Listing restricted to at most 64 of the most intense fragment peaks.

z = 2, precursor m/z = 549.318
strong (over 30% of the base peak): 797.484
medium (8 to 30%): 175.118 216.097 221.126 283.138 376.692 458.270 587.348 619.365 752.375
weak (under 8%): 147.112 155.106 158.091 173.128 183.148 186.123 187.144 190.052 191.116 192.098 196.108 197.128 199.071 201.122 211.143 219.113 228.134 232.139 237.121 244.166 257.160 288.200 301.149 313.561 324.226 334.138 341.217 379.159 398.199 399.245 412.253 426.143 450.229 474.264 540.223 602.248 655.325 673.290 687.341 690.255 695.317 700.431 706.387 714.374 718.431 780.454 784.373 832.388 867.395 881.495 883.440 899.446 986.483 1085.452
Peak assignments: 175.118: y(1), 232.139: y(2), 474.264: y(4), 587.348: y(5), 700.431: y(6), 797.484: y(7), 399.245: y(7)++, 301.149: b(3), 398.199: b(4), 158.091: y(1)-NH3, 780.454: y(7)-NH3, 283.138: b(3)-H2O, 183.148: PI-CO internal, 186.123: GK internal, 211.143: PI internal, 324.226: PII internal
Potential peptides:
1. DGKPIIIEGR, probability 0.99
Calculated monoisotopic mass: 1096.6241 Da
Intensity explained: 50%
Backbone bonds with an ion: 6 of 9

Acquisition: Organism of origin: Arabidopsis thaliana. Digested with trypsin.